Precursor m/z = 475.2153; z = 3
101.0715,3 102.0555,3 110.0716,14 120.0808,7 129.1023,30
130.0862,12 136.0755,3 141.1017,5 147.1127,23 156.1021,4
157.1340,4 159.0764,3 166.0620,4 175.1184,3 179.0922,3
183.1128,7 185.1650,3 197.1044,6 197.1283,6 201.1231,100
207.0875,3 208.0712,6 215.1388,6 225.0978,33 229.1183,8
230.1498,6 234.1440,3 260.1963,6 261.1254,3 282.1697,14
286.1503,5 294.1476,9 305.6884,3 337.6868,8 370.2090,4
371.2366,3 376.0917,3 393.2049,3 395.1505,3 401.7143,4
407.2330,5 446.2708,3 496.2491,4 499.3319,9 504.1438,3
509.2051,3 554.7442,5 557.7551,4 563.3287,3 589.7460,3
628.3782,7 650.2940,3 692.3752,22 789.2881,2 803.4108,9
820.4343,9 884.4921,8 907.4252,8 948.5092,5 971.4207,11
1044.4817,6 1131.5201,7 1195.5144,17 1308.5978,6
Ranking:
1. DLSHC(triox)QERIM(ox)K: 90%
Mods: trioxidation on C5 and oxidation on M10; Share of listed intensity explained: 77%; Backbone bonds with an ion: 10 of 10; Measured neutral mass: 1422.624 Da; Order not shown by the fragments: none
Explained peaks: 101.0715 is imm(Q) | 102.0555 is imm(E) | 110.0716 is imm(H) | 129.1023 is y1-H2O+ | 130.0862 is y1-NH3+ | 147.1127 is y1+ | 197.1044 is internal SH-CO | 201.1231 is a2+ | 207.0875 is internal SH-H2O | 225.0978 is internal SH | 229.1183 is b2+ | 230.1498 is y2-CH4SO+ | 261.1254 is internal IM(ox) | 282.1697 is y4++ | 286.1503 is internal ER | 294.1476 is y2+ | 337.6868 is y5-H2O++ | 376.0917 is internal SHC(triox) | 401.7143 is y6-H2O++ | 407.2330 is y3+ | 499.3319 is y4-CH4SO+ | 509.2051 is b8++ | 554.7442 is y8++ | 563.3287 is y4+ | 589.7460 is y9-NH3++ | 628.3782 is y5-CH4SO+ | 692.3752 is y5+ | 803.4108 is y6-NH3+ | 820.4343 is y6+ | 907.4252 is y7-CH4SO+ | 971.4207 is y7+ | 1044.4817 is y8-CH4SO+ | 1131.5201 is y9-CH4SO+ | 1195.5144 is y9+ | 1308.5978 is y10+

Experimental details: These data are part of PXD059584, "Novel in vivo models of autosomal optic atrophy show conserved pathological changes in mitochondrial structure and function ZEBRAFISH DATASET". The sample derives from Danio rerio. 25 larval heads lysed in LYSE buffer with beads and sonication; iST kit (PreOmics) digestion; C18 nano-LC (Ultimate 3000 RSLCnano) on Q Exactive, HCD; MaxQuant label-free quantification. Sample conditions: material: larval heads. Proteins were proteolysed with trypsin. The data come from Q Exactive. Charge deconvolution was applied to those fragments whose charge was readable.